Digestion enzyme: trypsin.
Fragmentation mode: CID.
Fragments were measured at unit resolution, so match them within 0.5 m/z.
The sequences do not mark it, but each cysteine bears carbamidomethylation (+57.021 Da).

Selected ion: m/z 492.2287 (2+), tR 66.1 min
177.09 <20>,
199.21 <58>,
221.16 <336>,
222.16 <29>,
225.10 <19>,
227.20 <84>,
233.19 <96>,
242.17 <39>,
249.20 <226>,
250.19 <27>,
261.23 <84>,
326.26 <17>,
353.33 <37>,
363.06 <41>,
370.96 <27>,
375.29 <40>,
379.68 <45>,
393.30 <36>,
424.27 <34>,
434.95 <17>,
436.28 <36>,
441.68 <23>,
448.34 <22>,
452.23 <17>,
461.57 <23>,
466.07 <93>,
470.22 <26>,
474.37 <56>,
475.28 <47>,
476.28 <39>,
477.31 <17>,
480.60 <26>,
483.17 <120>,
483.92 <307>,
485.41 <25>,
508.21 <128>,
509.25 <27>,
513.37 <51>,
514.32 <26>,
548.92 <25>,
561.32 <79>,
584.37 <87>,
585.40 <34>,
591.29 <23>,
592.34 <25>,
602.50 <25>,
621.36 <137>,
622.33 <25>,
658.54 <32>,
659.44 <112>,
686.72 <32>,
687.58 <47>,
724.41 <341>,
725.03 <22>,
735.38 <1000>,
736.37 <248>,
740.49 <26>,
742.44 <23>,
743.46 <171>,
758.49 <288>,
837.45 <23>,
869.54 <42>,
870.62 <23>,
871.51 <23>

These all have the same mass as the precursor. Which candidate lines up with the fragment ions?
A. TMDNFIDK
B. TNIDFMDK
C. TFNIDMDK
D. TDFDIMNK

Choice C (TFNIDMDK). Match counts for b and y ions: 5 for A, 4 for B, 10 for C and 4 for D.

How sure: 99%
What each peak is: 735.38 (y6), 221.16 (a2), 736.37 (y6 M+1), 249.20 (b2), 621.36 (y5), 508.21 (y4), 483.17 (precursor-18^2), 375.29 (y3-18), 393.30 (y3), 509.25 (y4 M+1), 622.33 (y5 M+1), 837.45 (b7), 591.29 (b5)